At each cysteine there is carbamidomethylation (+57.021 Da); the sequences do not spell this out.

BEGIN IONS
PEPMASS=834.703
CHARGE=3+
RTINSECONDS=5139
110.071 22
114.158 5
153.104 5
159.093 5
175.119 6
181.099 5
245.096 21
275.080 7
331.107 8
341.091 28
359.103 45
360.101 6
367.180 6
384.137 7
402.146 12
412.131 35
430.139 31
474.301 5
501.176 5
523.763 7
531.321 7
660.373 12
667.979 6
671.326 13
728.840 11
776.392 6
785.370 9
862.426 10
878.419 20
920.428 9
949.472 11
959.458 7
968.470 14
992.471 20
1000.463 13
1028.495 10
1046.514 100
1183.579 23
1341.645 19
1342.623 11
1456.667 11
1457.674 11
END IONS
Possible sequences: {"CN[+0.9840]TAAPMWLN[+0.9840]GTHPSSDEGIVSR": "likely"}
Measured neutral mass: 2501.087 Da
Ion assignments: 175.12 y1, 474.30 y4, 531.32 y5, 660.37 y6, 862.43 y8, 949.47 y9, 1046.51 y10, 523.76 y10(2+), 1183.58 y11, 1341.65 y13, 671.33 y13(2+), 1456.67 y14, 728.84 y14(2+), 785.37 y15(2+), 878.42 y16(2+), 992.47 y18(2+), 1028.50 y10-H2O, 359.10 b3-H2O, 430.14 b4-H2O, 501.18 b5-H2O, 110.07 H immonium, 159.09 W immonium, 1457.67 y14 13C

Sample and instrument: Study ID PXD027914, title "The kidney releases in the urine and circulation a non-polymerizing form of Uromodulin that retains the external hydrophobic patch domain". The material is from Homo sapiens. Conditions of this sample: material: urine; method: Orbitrap Exploris 480, FAIMS 3 compensation voltages, 180 min gradient. enzyme=trypsin. Method used for fragmentation: HCD.